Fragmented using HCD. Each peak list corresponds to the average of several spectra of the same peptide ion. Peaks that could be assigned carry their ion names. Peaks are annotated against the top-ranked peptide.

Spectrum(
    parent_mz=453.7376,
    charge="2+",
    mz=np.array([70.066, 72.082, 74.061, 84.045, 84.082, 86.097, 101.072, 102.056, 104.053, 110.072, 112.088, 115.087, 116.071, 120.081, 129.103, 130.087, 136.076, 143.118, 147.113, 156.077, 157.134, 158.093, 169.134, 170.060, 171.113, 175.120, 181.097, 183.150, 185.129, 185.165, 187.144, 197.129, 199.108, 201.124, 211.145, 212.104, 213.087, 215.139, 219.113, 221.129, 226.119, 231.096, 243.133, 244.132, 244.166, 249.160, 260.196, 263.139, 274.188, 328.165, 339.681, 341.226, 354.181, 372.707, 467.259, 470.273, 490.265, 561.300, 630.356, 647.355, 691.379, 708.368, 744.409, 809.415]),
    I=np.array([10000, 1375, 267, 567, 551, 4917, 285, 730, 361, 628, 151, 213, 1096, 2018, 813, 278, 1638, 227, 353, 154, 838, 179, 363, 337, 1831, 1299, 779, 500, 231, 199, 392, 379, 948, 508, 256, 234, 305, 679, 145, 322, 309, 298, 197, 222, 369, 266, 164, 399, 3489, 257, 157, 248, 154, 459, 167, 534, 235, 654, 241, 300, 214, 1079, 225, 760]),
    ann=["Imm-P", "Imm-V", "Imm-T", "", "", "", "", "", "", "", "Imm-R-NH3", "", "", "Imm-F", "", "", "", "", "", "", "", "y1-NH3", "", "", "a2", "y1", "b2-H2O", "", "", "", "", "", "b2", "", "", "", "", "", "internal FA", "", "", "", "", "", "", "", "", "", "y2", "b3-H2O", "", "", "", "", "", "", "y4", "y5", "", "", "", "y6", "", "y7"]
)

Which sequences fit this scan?
PTFATDVR
Estimated confidence: very strong, 99%
Other contenders: none found

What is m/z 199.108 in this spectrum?
The ion at m/z 199.108 is b2, corresponding to the first 2 residues (PT), charge 1+.

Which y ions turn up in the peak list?
y1, y2, y4, y5, y6 and y7.

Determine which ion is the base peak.
The ion observed at m/z 70.066 is Imm-P. It represents the immonium ion of proline.

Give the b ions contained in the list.
b2.